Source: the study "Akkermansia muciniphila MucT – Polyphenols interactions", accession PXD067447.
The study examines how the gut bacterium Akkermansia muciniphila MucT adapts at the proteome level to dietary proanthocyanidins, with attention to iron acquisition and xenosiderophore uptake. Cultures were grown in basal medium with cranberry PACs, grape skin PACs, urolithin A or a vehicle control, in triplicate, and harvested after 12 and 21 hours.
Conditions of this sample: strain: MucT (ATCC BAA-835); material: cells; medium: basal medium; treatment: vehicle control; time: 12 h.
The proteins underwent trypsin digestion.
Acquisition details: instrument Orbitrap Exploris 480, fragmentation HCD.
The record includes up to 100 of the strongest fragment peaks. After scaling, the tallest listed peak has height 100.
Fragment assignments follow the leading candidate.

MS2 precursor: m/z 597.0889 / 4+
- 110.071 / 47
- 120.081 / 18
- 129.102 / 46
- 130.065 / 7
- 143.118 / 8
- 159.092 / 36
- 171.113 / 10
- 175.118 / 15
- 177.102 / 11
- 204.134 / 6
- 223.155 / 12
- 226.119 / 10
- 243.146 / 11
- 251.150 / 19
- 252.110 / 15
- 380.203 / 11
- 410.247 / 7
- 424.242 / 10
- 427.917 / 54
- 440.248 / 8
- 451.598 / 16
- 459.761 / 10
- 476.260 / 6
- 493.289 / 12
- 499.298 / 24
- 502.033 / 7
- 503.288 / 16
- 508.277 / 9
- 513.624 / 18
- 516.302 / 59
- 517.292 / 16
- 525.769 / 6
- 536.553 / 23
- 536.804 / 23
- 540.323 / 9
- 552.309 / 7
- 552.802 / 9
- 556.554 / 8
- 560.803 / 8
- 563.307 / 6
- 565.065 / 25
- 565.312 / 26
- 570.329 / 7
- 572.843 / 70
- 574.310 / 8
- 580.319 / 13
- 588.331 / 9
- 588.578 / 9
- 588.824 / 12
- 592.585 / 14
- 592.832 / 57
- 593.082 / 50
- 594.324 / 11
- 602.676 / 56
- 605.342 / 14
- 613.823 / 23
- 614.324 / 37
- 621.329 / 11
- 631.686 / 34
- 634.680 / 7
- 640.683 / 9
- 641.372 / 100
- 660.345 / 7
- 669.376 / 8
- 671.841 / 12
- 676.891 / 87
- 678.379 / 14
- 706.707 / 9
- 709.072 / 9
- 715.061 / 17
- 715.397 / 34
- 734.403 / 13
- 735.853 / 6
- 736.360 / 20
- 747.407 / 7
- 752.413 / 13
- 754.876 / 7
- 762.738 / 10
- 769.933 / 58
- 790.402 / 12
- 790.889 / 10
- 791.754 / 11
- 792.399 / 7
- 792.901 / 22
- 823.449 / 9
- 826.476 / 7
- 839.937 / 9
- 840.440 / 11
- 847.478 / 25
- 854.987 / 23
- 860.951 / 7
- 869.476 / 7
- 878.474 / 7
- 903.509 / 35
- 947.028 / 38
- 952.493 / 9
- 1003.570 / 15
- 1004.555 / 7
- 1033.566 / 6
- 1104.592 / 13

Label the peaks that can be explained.
imm(H) 110.071
internal GL-CO 143.118
imm(W) 159.092
internal GL 171.113
y1 175.118
internal HL-CO 223.155
b2-NH3 226.119
b2 243.146
internal HL 251.150
internal NH 252.110
b3 380.203
b8^2 424.242
y11^3 427.917
y12^3 451.598
y8^2 459.761
b4-NH3 476.260
b4 493.289
b9-H2O^2 508.277
y13^3 513.624
y9^2 516.302
y19^4 536.553
y19^4+i 536.804
b10^2 552.802
y20^4 565.065
y20^4+i 565.312
b15^3 570.329
y10^2 572.843
b5 580.319
precursor-H2O^4 592.585
precursor-NH3^4 592.832
precursor-NH3^4+i 593.082
y16^3 602.676
b11^2 621.329
y17^3 631.686
y11^2 641.372
b6-NH3 660.345
y18^3 669.376
y12^2 676.891
y19^3 715.061
y19^3+i 715.397
b7 734.403
y13^2 769.933
y14^2 826.476
b8 847.478
b15^2 854.987
y16^2 903.509
y17^2 947.028
y18^2 1003.570
b9 1033.566
b10 1104.592

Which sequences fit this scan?
KNHLSPGLWAHLIQLSGTTRR
Estimated confidence: very high